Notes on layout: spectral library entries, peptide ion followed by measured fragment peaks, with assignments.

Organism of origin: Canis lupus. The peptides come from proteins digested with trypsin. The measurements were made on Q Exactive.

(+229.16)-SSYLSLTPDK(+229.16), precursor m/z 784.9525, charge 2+
101.071 4
102.055 4
110.071 22
120.081 18
136.076 23 imm Y
173.149 6
175.119 11
175.156 8
186.153 4
188.160 8
230.170 100 cleaved tag
237.167 5
248.180 11
287.193 4
289.208 4 a1
317.202 11 b1
331.218 4
358.228 4
359.211 7
376.276 68 y1
404.234 13 b2
445.259 4 y6(2+)
459.276 5
471.312 4
473.328 52
475.344 5
517.281 4
539.303 8 a3
560.361 11
567.296 18 b3
572.395 5
586.332 5
587.799 7
588.360 31 y3
604.310 4
645.340 5
652.386 5 a4
680.383 13 b4
689.403 15 y4
694.844 11
707.393 6
749.398 4 b5-H2O
758.426 4
759.367 5
762.932 5
767.413 17 b5
775.435 5
775.938 8 prec-H2O(2+)
800.884 4
802.497 4
809.892 5
845.454 4
862.490 6 b6-H2O
880.499 10 b6
889.517 10 y6
916.496 7
981.545 14 b7
1007.510 4
1008.521 4
1193.617 10 b9
1409.760 6
1410.761 13
1411.761 18
1412.758 19
Chance of being right: 0.99

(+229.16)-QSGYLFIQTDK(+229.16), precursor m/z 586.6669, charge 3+
101.071 11 imm Q
102.055 6
110.071 25
112.087 5
120.081 100 imm F
133.043 6
136.076 42 imm Y
147.113 6
159.092 4
169.134 12
173.149 5
175.119 13
175.156 6
197.128 6
230.170 77 cleaved tag
233.165 7
248.180 16
278.162 11
279.160 13
288.202 6
301.245 6
329.238 10
343.253 5
351.703 8 y4-H2O(2+)
358.229 6 b1
376.276 59 y1
411.286 6
425.284 8
438.250 5
444.263 14
447.313 7
458.283 5
464.324 5
473.331 11
479.809 7
481.826 9
491.303 21 y2
502.282 15 b3
512.849 7
522.808 6
536.357 6
559.434 7
572.341 5
592.350 30 y3
598.338 15
607.341 8
637.351 13 a4
665.345 50 b4
695.394 5
702.396 7 y4-H2O
703.384 10 y4-NH3
720.409 16 y4
745.393 10
750.428 6
754.415 5
766.470 7
778.430 52 b5
794.462 14
833.494 5 y5
844.461 9
893.529 5
897.503 6 a6
925.499 30 b6
1015.611 5
Chance of being right: 0.99

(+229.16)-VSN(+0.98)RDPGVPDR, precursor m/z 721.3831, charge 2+
110.071 7
112.087 4 imm R-NH3
113.071 2
116.070 4
137.004 2
138.055 4
155.081 2 internal PG
155.126 2
157.634 2
158.092 4 y1-NH3
173.150 3
175.119 66 y1
175.156 2
176.160 3
179.707 2
213.088 3 internal DP
230.113 3
230.170 20 cleaved tag
248.180 5
254.151 2 internal PGV
266.124 2
268.635 2
272.135 4 y2-H2O
273.118 4 y2-NH3
301.244 4 a1
327.168 2
329.238 5 b1
370.172 12 y3-NH3
376.279 3
387.199 7 y3
401.717 3 b5(2+)
456.238 5 y8(2+)
514.287 4
528.284 2 b8(2+)
531.298 13 b3
613.348 3
622.330 6 y6-H2O
634.326 12 b10(2+)
640.342 100 y6
642.839 2
643.337 6
654.951 2
667.863 5
687.407 2
691.362 9
705.413 3
712.377 19 prec-H2O(2+)
712.874 34 prec-NH3(2+)
730.441 13
734.428 2
737.358 2 y7-H2O
784.411 3 b5-H2O
785.398 15 b5-NH3
801.423 2
802.426 53 b5
894.449 2 y8-NH3
911.468 3 y8
939.469 3 b7-NH3
1027.574 5 a8
1055.567 3 b8
1097.023 2
1113.505 2
1250.610 3
1267.652 13 b10
Chance of being right: 0.99

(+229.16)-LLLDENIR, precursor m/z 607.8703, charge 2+
101.071 11
102.055 13 imm E
104.053 4
110.071 35
112.087 9 imm R-NH3
115.087 5
116.071 8
120.081 21
136.076 27
143.118 10
158.093 15 y1-NH3
159.092 8
171.113 5
173.149 4
175.119 56 y1
175.156 9
185.092 4
187.071 4
188.160 9
230.171 100 cleaved tag
248.181 19
271.177 5 y2-NH3
315.261 16 a1
328.198 7
331.219 7
343.255 30 b1
345.226 27
371.120 6
376.276 23
393.235 6
433.298 8
442.251 4
444.301 5
456.339 18 b2
473.332 5
475.348 4
522.276 15
530.352 5
531.289 58 y4
532.367 4
569.423 8 b3
575.356 4
586.344 7
598.862 4 prec-H2O(2+)
600.351 4
635.360 9
646.316 6 y5
684.451 31 b4
718.394 6
736.408 6
741.475 8
759.400 8 y6
761.445 4
842.521 6
858.506 8
864.462 4
870.518 11
872.486 16 y7
927.535 16 b6
955.559 5
985.570 7
1040.602 8
1056.675 5
1058.608 57
Chance of being right: 0.99